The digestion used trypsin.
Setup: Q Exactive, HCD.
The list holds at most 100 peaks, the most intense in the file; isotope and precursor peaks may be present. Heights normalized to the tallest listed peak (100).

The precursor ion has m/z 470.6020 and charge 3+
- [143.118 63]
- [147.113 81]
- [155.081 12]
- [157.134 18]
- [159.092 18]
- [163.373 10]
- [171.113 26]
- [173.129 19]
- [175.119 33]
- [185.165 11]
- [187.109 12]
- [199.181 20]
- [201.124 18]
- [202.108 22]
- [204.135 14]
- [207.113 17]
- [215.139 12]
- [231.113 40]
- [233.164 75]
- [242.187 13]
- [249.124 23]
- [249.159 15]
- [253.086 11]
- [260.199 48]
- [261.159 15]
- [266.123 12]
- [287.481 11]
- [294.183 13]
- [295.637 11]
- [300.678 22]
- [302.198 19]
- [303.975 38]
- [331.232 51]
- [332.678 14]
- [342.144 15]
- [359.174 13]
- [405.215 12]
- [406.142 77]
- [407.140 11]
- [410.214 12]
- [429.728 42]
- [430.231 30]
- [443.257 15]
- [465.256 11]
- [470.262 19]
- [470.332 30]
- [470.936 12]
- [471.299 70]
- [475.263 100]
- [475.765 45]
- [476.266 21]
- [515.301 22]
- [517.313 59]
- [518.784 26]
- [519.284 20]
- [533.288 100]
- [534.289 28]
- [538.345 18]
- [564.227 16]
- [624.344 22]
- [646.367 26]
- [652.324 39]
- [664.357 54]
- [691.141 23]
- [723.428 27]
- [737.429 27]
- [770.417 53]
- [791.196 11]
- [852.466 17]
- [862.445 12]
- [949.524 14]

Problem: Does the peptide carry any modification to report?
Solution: Negative.

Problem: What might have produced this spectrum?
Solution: FLLSPEGQHLLR
Probability: 99%

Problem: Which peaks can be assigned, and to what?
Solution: {"475.263": "y(8)++", "233.164": "a(2)", "475.765": "y(8)++ iso1", "175.119": "y(1)", "723.428": "y(6)", "518.784": "y(9)++", "476.266": "y(8)++ iso2", "519.284": "y(9)++ iso1", "538.345": "y(4)", "852.466": "y(7)", "443.257": "b(4)-H2O", "261.159": "b(2)", "949.524": "y(8)"}

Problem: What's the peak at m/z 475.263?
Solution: At m/z 475.263: y(8)++, corresponding to the last 8 residues (PEGQHLLR), charge 2+.